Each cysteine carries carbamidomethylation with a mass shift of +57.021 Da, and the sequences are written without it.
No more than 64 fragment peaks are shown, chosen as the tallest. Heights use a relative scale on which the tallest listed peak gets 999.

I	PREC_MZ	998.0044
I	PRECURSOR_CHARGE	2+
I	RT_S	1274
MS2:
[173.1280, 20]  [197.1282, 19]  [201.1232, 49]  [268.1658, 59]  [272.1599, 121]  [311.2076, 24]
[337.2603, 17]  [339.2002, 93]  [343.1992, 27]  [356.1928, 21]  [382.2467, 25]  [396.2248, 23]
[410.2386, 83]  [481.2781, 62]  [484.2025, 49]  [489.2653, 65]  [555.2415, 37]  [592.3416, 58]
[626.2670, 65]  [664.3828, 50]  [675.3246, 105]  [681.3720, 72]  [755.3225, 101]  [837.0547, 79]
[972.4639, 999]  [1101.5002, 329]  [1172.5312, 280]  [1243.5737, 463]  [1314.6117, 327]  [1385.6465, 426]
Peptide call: TVAAPVAAAAAEPAEGEAAEAK
Match probability: 99%
Molecular formula: C85H139N23O32; Monoisotopic mass: 1993.9956 Da; Mass error: -0.7 ppm; Explained intensity: 89%; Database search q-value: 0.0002; Protein match: Arf-GAP domain-containing protein (CHLRE_17g715350v5, A0A2K3CPX5); Species: Chlamydomonas reinhardtii; Measured neutral mass: 1993.994 Da
Ions assigned: a2 = 173.13; PV internal = 197.13; b2 = 201.12; APV internal = 268.17; b3 = 272.16; VAAP internal = 339.20; b4 = 343.20; PVAAA internal = 410.24; PVAAAA internal = 481.28; PAEGE internal = 484.20; y5 = 489.27; PAEGEA internal = 555.24; b7-H2O = 592.34; y7 = 675.32; y10 = 972.46; y11 = 1101.50; y12 = 1172.53; y13 = 1243.57; y14 = 1314.61; y15 = 1385.65

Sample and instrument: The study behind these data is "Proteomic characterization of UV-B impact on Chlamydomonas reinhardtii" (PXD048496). Taxonomy: Chlamydomonas reinhardtii. Sample details: material: cells, membrane-enriched pellet; treatment: UV-B; time: 16 h; medium: High Salt Medium. Digestion protease: trypsin. Spectra were acquired on Q Exactive HF.